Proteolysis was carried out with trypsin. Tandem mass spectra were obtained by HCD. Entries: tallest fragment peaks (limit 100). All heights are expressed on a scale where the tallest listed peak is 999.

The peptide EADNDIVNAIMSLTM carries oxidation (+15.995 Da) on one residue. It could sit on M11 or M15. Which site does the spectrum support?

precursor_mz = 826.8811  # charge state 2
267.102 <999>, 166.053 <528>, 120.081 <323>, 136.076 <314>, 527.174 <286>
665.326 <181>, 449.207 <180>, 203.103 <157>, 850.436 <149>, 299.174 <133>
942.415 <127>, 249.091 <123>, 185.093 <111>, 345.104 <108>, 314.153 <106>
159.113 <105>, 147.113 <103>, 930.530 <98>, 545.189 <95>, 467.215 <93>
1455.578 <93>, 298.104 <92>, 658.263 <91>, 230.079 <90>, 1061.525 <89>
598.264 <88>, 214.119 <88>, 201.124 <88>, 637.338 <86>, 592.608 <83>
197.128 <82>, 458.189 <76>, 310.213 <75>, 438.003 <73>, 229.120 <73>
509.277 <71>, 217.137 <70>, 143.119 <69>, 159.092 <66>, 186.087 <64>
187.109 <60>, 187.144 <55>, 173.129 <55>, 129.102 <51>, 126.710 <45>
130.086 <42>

Modified at M15: EADNDIVNAIMSLTM(+15.99). The fragment evidence, y1 at 166.053, y2 at 267.102 and y4 at 467.215, agrees with M15 but not with M11.

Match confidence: 0.99
Peaks accounted for: 166.05 -> y1 | 173.13 -> int. SL-CO | 186.09 -> int. NA | 201.12 -> int. SL | 203.10 -> y2-CH4SO | 214.12 -> int. VN | 229.12 -> int. DI | 230.08 -> int. DN | 249.09 -> y2-H2O | 267.10 -> y2 | 298.10 -> b3-H2O | 299.17 -> int. NAI | 345.10 -> int. DND | 449.21 -> y4-H2O | 458.19 -> int. DNDI | 467.22 -> y4 | 527.17 -> b5-H2O | 545.19 -> b5 | 598.26 -> y5 | 658.26 -> b6 | 942.42 -> b9